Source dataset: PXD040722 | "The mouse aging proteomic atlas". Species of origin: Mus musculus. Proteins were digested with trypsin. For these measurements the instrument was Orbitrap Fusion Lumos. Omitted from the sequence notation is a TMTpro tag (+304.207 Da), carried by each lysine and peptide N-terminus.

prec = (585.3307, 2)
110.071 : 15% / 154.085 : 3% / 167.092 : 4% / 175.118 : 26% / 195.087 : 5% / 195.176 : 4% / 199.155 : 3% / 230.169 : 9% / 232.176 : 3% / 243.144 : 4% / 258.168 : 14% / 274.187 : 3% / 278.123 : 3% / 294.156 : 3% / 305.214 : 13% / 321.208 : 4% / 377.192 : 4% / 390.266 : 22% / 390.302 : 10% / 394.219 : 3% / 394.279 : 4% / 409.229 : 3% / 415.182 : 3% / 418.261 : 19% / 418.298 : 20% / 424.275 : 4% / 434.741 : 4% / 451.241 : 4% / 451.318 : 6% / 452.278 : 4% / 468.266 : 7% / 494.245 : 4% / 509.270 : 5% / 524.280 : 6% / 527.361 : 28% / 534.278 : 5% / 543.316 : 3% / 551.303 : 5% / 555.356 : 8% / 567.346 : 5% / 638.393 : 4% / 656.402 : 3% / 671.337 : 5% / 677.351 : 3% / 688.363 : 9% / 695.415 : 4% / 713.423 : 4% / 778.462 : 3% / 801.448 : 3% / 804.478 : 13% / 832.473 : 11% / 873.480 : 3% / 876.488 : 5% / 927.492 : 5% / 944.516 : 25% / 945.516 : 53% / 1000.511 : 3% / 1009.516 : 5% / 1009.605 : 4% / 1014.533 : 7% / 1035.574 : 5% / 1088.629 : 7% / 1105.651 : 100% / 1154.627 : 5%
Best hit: LHM(ox)GHVR
ID confidence: confident
Mods: oxidation on M3; Formula: C44[13C]7H85N15[15N]2O12S; Error: +0.7 ppm; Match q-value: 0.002; Taxon: Mus musculus; Precursor neutral mass: 1168.647 Da
Annotated peaks: 175.118 y1 +R, 274.187 y2 +V, 468.266 y4 +GH, 418.298 b1 +L, 555.356 b2 +H, 394.219 y3-NH3, 451.241 y4-NH3, 551.303 y5-CH4SO, 688.363 y6-CH4SO, 638.393 b3-CH4SO, 695.415 b4-CH4SO, 832.473 b5-CH4SO, 390.302 a1, 527.361 a2, 294.156 int GHV, 110.071 imm. H, 305.214 intact tag